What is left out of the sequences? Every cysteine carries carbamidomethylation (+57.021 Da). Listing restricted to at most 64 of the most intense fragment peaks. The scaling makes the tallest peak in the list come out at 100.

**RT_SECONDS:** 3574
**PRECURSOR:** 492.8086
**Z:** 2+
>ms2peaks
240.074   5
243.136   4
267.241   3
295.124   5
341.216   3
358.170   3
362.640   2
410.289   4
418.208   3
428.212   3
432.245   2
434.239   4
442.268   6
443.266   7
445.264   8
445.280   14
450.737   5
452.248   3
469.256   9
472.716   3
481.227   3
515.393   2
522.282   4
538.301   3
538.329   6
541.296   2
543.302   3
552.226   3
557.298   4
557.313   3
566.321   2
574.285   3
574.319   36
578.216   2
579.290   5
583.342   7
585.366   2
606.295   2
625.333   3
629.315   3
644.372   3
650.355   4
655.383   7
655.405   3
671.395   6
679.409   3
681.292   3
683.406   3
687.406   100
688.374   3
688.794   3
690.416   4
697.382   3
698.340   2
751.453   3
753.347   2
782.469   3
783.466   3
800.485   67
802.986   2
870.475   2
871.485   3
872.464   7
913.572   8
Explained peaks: 445.280 -> y4, 574.319 -> y5 +E, 687.406 -> y6 +L, 800.485 -> y7 +I, 913.572 -> y8 +L, 557.298 -> y5-NH3, 782.469 -> y7-H2O, 783.466 -> y7-NH3, 243.136 -> LE internal, 428.212 -> ENIA internal
Leading candidate: ALILENIAK - confident
Modified residues: none
Formula: C45H81N11O13
Calculated monoisotopic mass: 983.6015 Da
Share of listed intensity explained: 55%
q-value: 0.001
Order not shown by the fragments: N6-K9

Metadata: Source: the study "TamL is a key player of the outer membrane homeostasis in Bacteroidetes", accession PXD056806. The sample was prepared from Flavobacterium johnsoniae. Experimental condition: medium: CYE medium. The sample was digested using trypsin. Mass spectrometer used: timsTOF Pro.